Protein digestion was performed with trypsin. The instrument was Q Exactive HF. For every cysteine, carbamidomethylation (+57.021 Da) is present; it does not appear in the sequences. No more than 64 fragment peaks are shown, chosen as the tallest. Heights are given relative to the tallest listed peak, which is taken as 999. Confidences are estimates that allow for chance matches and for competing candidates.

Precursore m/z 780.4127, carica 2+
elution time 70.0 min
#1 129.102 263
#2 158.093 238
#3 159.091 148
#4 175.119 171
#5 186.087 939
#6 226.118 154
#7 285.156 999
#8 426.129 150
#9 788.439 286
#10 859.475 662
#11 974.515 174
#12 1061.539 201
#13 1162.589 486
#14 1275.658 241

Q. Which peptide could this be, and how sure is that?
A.
#1 NAVLTSDAPGFVVNR (0.99)

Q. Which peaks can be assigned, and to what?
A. 158.093 = a2, 175.119 = y1, 186.087 = b2, 226.118 = internal-APG, 285.156 = b3, 788.439 = y7, 859.475 = y8, 974.515 = y9, 1061.539 = y10, 1162.589 = y11, 1275.658 = y12

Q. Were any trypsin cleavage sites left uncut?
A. It has none.